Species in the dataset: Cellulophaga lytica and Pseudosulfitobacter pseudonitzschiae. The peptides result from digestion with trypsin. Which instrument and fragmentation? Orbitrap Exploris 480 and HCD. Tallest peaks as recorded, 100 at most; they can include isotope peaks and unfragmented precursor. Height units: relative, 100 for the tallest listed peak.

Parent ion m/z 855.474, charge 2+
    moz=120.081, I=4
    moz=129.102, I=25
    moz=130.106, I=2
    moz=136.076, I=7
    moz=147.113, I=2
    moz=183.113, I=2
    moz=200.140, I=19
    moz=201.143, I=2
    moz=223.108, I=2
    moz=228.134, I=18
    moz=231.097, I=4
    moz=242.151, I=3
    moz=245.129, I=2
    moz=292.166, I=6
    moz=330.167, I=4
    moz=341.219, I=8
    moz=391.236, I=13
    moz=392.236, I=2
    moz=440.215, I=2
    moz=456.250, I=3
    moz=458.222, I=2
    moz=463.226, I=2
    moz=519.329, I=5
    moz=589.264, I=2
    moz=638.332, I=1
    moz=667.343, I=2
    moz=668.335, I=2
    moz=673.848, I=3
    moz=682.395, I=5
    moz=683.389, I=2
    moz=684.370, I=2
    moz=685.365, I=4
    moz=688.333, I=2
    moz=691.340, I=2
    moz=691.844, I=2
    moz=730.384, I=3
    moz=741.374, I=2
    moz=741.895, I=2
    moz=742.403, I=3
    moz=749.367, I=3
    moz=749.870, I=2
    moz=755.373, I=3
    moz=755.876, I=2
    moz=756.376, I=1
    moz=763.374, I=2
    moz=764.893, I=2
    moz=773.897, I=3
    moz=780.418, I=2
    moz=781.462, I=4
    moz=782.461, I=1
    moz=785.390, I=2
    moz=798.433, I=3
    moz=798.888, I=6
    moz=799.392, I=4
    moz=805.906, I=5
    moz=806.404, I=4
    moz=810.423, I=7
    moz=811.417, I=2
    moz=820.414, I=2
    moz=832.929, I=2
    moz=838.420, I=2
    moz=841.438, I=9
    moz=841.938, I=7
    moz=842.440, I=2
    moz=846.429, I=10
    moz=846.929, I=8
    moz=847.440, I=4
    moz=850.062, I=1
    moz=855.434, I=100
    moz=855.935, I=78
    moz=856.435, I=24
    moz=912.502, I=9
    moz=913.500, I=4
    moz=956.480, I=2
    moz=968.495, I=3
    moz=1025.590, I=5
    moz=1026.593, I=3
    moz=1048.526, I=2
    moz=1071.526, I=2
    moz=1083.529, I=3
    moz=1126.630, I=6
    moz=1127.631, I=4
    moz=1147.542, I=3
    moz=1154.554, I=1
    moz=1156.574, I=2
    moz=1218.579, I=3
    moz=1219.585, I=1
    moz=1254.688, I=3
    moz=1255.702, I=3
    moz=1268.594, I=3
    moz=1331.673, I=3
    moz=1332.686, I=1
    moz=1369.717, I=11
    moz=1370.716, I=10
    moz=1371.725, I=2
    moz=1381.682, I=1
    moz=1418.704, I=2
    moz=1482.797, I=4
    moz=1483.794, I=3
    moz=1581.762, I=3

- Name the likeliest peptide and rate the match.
  NLIDQTIMVYKPFK
How sure: almost certain, 99%

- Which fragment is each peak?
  [(129.10, "y1-H2O"), (200.14, "a2"), (228.13, "b2"), (391.24, "y3"), (1369.72, "y11"), (1370.72, "y11 13C"), (912.50, "y7"), (341.22, "b3"), (136.08, "immonium Y"), (292.17, "int YK"), (1126.63, "y9"), (1025.59, "y8"), (519.33, "y4"), (682.40, "y5"), (781.46, "y6"), (120.08, "immonium F"), (913.50, "y7 13C"), (1127.63, "y9 13C"), (1482.80, "y12"), (685.37, "b6"), (1483.79, "y12 13C"), (1254.69, "y10"), (742.40, "y12^2+ 13C"), (1026.59, "y8 13C"), (456.25, "b4"), (798.43, "b7"), (1255.70, "y10 13C"), (773.90, "b13-NH3^2+"), (130.11, "y1-H2O 13C"), (147.11, "y1"), (741.90, "y12^2+"), (392.24, "y3 13C"), (458.22, "int IDQT"), (201.14, "a2 13C"), (667.34, "b6-H2O"), (1371.73, "y11 13C2"), (780.42, "b7-H2O"), (668.34, "b6-NH3"), (245.13, "int PF"), (782.46, "y6 13C")]

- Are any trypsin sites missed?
  No site was missed.

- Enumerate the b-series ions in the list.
  b2, b3, b4, b6 and b7.

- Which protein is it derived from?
  Uncharacterized protein (Celly_0349, F0RHS5, Cellulophaga lytica), residues 263 to 276.